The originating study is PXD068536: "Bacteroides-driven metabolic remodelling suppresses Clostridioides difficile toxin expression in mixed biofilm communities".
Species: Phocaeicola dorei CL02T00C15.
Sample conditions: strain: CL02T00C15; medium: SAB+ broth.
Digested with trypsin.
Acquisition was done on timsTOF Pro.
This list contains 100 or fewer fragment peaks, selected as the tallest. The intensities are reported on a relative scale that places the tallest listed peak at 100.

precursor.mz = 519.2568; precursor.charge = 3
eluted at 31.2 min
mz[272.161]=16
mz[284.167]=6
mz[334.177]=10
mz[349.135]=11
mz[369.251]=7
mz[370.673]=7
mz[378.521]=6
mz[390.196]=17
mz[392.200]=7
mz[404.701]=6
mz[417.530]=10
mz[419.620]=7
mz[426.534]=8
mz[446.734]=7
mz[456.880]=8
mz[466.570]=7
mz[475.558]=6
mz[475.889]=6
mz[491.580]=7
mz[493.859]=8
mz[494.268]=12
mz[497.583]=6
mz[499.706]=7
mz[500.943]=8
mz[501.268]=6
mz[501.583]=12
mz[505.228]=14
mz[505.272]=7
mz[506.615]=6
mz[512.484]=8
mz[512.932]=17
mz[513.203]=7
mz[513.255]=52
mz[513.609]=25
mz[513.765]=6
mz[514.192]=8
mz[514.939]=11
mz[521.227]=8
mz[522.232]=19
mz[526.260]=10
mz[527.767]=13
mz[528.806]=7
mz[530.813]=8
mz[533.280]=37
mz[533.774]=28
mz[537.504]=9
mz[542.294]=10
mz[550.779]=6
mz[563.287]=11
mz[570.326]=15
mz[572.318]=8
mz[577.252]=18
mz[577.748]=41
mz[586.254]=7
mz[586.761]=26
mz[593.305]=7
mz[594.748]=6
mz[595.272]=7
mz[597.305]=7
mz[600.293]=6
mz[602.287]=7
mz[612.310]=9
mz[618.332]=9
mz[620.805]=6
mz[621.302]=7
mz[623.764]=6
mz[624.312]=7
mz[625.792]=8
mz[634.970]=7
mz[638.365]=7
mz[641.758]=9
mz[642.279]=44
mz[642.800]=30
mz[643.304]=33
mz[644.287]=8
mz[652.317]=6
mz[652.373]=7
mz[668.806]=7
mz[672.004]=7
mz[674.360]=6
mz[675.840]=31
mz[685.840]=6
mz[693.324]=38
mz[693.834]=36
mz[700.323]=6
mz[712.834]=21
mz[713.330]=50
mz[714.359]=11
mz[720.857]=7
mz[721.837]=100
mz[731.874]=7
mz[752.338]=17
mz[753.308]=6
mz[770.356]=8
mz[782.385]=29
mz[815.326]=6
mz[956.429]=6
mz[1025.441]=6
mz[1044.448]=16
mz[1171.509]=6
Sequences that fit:
#1 LGTLQSWQHDGGEK	99%
Modified residues: none
Formula: C67H102N20O23
Calculated monoisotopic mass: 1554.7427 Da
Share of listed intensity explained: 42%
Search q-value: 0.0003
Precursor neutral mass: 1554.749 Da
Order not shown by the fragments: G11-K14
Annotated peaks: 272.16 -> b3 | 390.20 -> y4 | 505.23 -> y5 | 513.26 -> parent-H2O 3+ | 522.23 -> y9 2+ | 526.26 -> b9 2+ | 577.25 -> y10-H2O 2+ | 577.75 -> y10-NH3 2+ | 586.25 -> y10 2+ | 642.28 -> y6 | 642.80 -> y11 2+ | 643.30 -> y11 2+ iso1 | 693.32 -> y12 2+ | 712.83 -> y13-H2O 2+ | 713.33 -> y13-NH3 2+ | 721.84 -> y13 2+ | 752.34 -> y7-H2O | 753.31 -> y7-NH3 | 770.36 -> y7 | 956.43 -> y8 | 1025.44 -> y9-H2O | 1171.51 -> y10